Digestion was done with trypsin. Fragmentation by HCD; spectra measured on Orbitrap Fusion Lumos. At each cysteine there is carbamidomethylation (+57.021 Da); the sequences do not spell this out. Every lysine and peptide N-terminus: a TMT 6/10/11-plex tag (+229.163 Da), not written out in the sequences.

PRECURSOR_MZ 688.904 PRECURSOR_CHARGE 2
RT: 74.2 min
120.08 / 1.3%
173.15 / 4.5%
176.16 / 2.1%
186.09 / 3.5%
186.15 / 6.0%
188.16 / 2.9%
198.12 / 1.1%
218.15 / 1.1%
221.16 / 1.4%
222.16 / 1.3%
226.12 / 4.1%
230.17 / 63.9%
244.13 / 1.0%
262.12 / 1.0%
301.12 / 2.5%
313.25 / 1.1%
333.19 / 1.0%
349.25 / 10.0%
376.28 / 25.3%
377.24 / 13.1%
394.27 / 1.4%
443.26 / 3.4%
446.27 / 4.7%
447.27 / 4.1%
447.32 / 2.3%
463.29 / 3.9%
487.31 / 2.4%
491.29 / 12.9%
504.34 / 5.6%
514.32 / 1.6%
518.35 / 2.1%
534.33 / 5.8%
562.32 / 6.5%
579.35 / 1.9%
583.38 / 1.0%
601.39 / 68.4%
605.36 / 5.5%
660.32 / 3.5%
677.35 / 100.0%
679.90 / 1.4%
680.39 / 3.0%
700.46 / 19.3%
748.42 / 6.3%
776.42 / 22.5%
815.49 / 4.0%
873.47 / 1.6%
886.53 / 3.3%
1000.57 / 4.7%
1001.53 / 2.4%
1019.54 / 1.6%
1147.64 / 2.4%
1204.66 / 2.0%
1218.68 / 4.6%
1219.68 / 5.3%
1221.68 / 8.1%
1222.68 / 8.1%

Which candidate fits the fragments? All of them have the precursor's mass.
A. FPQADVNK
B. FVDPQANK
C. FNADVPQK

Select C (FNADVPQK).

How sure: 99%
Matched peaks:
Imm-F 120.08
NA internal 186.09
PQ-28 internal 198.12
PQ internal 226.12
cleaved tag 230.17
NAD internal 301.12
a1 349.25
y1 376.28
b1 377.24
a2 463.29
y2-17 487.31
b2 491.29
y2 504.34
a3 534.33
b3 562.32
y3-18 583.38
y3 601.39
b4-17 660.32
b4 677.35
parent-18^2+ 679.90
parent-17^2+ 680.39
y4 700.46
a5 748.42
b5 776.42
y5 815.49
b6 873.47
y6 886.53
y7 1000.57
b7 1001.53